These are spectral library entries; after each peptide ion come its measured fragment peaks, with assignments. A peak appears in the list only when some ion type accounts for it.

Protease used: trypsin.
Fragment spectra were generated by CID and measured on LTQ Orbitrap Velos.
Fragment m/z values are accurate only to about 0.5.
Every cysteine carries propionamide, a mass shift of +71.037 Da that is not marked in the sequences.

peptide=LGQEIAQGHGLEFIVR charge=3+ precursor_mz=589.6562
299.2 : 54 b3
410.2 : 36 b4-H2O
428.1 : 92 b4
514.5 : 226 y9²⁺
524.3 : 37 b5-NH3
525.3 : 16 b5-NH3 M+1
533.1 : 447 y14³⁺
541.3 : 87 b5
542.4 : 24 b5 M+1
569.6 : 109 y10-H2O²⁺
578.1 : 170 y10²⁺
612.4 : 25 b6
614.0 : 939 y11²⁺
663.4 : 58 y5
664.5 : 17 y5 M+1
670.6 : 670 y12²⁺
726.1 : 119 y13-H2O²⁺
735.1 : 999 y13²⁺
799.1 : 330 y14²⁺
827.7 : 897 y15²⁺
833.5 : 78 y7
Match confidence: 99%

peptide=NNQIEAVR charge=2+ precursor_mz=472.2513
175.1 : 136 y1
212.0 : 65 b2-NH3
229.1 : 150 b2
274.2 : 79 y2
339.2 : 23 b3-H2O
340.1 : 87 b3-NH3
345.3 : 220 y3
357.2 : 296 b3
415.4 : 137 y7²⁺
452.2 : 27 b4-H2O
453.3 : 107 b4-NH3
457.2 : 46 y4-NH3
463.6 : 999 precursor-H2O²⁺
582.3 : 43 b5-NH3
587.4 : 641 y5
588.4 : 110 y5 M+1
599.4 : 73 b5
600.4 : 15 b5 M+1
653.4 : 41 b6-NH3
670.5 : 32 b6
698.5 : 24 y6-NH3
715.5 : 405 y6
716.5 : 94 y6 M+1
752.5 : 98 b7-NH3
753.5 : 20 b7-NH3 M+1
769.4 : 120 b7
770.5 : 22 b7 M+1
Match confidence: 99%